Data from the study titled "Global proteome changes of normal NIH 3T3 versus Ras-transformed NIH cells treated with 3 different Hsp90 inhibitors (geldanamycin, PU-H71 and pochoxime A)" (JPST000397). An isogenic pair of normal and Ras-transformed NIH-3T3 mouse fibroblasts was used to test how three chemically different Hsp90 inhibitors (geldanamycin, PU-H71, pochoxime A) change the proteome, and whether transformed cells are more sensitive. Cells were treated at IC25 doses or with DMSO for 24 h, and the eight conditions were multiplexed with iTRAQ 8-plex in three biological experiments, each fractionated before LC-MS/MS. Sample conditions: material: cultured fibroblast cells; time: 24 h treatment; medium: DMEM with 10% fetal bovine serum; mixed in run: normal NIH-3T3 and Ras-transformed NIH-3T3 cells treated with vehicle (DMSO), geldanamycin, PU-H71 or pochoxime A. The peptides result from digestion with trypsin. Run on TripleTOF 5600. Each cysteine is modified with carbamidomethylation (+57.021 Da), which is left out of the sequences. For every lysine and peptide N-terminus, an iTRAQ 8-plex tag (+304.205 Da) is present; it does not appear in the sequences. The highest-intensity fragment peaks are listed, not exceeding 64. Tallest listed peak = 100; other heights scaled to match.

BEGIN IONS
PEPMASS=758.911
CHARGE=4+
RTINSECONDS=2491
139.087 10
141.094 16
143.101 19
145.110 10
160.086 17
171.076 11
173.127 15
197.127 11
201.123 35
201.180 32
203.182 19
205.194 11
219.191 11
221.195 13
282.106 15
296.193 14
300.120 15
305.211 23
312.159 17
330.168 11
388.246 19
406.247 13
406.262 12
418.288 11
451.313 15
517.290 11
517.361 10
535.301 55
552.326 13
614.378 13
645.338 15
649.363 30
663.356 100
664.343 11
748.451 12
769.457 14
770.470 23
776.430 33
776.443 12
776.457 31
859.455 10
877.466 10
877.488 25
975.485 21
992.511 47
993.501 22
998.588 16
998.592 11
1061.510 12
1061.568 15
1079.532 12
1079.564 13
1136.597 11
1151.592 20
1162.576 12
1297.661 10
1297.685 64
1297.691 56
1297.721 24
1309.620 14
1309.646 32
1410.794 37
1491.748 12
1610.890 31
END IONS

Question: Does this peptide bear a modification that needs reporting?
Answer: No, nothing to report.

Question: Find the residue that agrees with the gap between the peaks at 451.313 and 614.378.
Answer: A gap of 163.065 fits tyrosine (Y), residue mass 163.063.

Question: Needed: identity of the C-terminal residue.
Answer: Residue: lysine (K).

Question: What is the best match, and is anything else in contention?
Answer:
1. TEQLTDSTEISLLPSDIDRYK 99%

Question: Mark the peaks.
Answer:
451.31 → y1 +K
614.38 → y2 +Y
770.47 → y3 +R
998.59 → y5 +ID
1297.69 → y8 +PSD
649.36 → y8++
1410.79 → y9 +L
1610.89 → y11 +SL
406.26 → b1 +T
535.30 → b2 +E
663.36 → b3 +Q
776.44 → b4 +L
877.49 → b5 +T
992.51 → b6 +D
1079.56 → b7 +S
1309.65 → b9 +TE
517.29 → b2-H2O
975.49 → b6-NH3
1162.58 → b8-H2O
1491.75 → b11-H2O
748.45 → a4
173.13 → internal-IS-CO
201.12 → internal-IS
282.11 → internal-PSD-H2O
300.12 → internal-PSD
305.21 → tag ion

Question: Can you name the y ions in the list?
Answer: y1, y2, y3, y5, y8, y9 and y11.

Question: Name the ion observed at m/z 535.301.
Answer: The peak at m/z 535.301 comes from b2, that is, the first 2 residues (TE), charge 1+.

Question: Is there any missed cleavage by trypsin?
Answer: Missed sites: 1, after R19.

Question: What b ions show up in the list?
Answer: b1, b2, b3, b4, b5, b6, b7 and b9.